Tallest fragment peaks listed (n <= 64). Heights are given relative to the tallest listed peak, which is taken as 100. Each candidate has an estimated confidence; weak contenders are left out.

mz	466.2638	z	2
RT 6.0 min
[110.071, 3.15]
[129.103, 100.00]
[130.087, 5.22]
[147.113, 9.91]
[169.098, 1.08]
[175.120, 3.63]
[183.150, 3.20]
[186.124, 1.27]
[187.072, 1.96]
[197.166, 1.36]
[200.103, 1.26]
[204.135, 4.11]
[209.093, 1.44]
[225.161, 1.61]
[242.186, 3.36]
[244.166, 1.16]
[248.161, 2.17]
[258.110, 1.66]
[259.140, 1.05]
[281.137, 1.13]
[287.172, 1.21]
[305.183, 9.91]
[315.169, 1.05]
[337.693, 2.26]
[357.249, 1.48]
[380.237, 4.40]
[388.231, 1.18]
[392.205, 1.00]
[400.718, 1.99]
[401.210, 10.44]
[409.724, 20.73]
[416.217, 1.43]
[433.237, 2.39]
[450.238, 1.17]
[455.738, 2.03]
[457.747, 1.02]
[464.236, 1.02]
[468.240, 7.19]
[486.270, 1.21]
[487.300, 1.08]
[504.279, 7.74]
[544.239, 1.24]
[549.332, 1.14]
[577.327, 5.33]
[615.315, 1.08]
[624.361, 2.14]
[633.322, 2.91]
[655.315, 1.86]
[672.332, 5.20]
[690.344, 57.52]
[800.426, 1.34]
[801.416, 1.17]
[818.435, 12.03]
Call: IKGEAQGTK, high, 99%
Mods: none
Elemental formula: C39H70N12O14
Precursor error: -0.4 ppm
Bonds covered: 8 of 8
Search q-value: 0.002
Measured neutral mass: 930.513 Da
Assignments:
[110.071, 3.15] "n/a"
[129.103, 100.00] "y1-H2O"
[130.087, 5.22] "y1-NH3"
[147.113, 9.91] "y1"
[169.098, 1.08] "n/a"
[175.120, 3.63] "n/a"
[183.150, 3.20] "n/a"
[186.124, 1.27] "internal KG"
[187.072, 1.96] "internal GE"
[197.166, 1.36] "n/a"
[200.103, 1.26] "internal AQ"
[204.135, 4.11] "n/a"
[209.093, 1.44] "n/a"
[225.161, 1.61] "b2-NH3"
[242.186, 3.36] "b2"
[244.166, 1.16] "n/a"
[248.161, 2.17] "y2"
[258.110, 1.66] "internal GEA"
[259.140, 1.05] "n/a"
[281.137, 1.13] "n/a"
[287.172, 1.21] "y3-H2O"
[305.183, 9.91] "y3"
[315.169, 1.05] "internal KGE"
[337.693, 2.26] "n/a"
[357.249, 1.48] "n/a"
[380.237, 4.40] "n/a"
[388.231, 1.18] "n/a"
[392.205, 1.00] "n/a"
[400.718, 1.99] "y8-H2O^2"
[401.210, 10.44] "y8-NH3^2"
[409.724, 20.73] "y8^2"
[416.217, 1.43] "y4-NH3"
[433.237, 2.39] "y4"
[450.238, 1.17] "n/a"
[455.738, 2.03] "n/a"
[457.747, 1.02] "precursor-NH3^2"
[464.236, 1.02] "n/a"
[468.240, 7.19] "n/a"
[486.270, 1.21] "y5-H2O"
[487.300, 1.08] "n/a"
[504.279, 7.74] "y5"
[544.239, 1.24] "n/a"
[549.332, 1.14] "n/a"
[577.327, 5.33] "n/a"
[615.315, 1.08] "y6-H2O"
[624.361, 2.14] "n/a"
[633.322, 2.91] "y6"
[655.315, 1.86] "n/a"
[672.332, 5.20] "y7-H2O"
[690.344, 57.52] "y7"
[800.426, 1.34] "y8-H2O"
[801.416, 1.17] "y8-NH3"
[818.435, 12.03] "y8"

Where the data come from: Proteolysis: trypsin. Fragmentation was carried out by HCD.